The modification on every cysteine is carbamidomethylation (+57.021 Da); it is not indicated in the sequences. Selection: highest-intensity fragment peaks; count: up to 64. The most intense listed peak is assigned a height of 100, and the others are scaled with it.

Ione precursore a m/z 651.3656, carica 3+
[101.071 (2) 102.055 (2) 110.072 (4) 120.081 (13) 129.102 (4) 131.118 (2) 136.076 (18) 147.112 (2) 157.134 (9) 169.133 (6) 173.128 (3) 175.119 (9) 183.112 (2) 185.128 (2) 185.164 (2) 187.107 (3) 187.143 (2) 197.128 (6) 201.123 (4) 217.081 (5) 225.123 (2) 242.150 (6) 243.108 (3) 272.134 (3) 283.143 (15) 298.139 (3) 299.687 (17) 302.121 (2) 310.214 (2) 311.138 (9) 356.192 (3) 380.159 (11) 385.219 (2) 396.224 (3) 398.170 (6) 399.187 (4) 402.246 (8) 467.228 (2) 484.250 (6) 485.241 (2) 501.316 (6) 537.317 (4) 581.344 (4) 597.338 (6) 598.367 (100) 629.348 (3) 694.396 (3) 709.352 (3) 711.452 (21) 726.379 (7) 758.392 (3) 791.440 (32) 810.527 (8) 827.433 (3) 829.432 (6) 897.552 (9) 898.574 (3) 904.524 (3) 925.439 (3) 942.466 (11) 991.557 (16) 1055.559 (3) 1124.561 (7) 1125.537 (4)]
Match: LQNQLQ[Deamidated]TDLSVIPVINR (98%)
Mods: deamidation on Q6; Molecular formula: C85H146N24O28; Theoretical neutral mass: 1951.0738 Da; Observed mass: 1951.075 Da
Annotation: 101.071 (Imm-Q); 169.133 (internal PV-CO); 173.128 (internal LS-CO); 175.119 (y1); 183.112 (internal LS-H2O); 187.107 (internal SV); 197.128 (internal PV); 201.123 (internal LS); 217.081 (internal TD); 225.123 (b2-NH3); 242.150 (b2); 243.108 (internal QN); 272.134 (y2-NH3); 299.687 (y5 2+); 310.214 (internal VIP); 356.192 (b3); 385.219 (y3-NH3); 402.246 (y3); 467.228 (b4-NH3); 484.250 (b4); 501.316 (y4); 581.344 (y5-NH3); 597.338 (b5); 598.367 (y5); 709.352 (b6-NH3); 711.452 (y6); 726.379 (b6); 810.527 (y7); 827.433 (b7); 897.552 (y8); 925.439 (b8-NH3); 942.466 (b8); 1124.561 (b10-H2O); 1125.537 (b10-NH3)

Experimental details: The material is from Mus musculus. Sample conditions: genotype: wild type; material: intestine; extract: integral membrane fraction (carbonate-extracted); time: adult. Digestion protease: trypsin.